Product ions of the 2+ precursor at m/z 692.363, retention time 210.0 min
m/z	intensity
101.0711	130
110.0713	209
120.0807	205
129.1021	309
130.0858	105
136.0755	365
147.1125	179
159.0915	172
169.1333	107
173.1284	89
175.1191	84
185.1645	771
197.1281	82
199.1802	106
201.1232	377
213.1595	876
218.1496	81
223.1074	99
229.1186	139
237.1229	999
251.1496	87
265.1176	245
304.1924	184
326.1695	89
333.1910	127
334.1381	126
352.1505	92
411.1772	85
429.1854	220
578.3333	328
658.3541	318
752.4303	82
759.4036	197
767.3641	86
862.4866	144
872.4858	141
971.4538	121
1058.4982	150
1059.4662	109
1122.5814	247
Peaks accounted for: y3+ = 429.1854, y8+ = 971.4538, y9+ = 1058.4982, b2+ = 213.1595, y3-H2O+ = 411.1772, a2+ = 185.1645, immonium Q = 101.0711, immonium H = 110.0713, immonium W = 159.0915
Proposed sequence: VLISSQDVLHSW 0.75 or another sequence or form 0.25

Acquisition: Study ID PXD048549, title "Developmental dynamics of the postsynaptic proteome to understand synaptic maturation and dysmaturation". Species in the dataset: Callithrix jacchus and Mus musculus. The sample: health: normal; time: adult; extract: postsynaptic density fraction. Protease used: trypsin. Instrument = Q Exactive HF-X; fragmentation = HCD.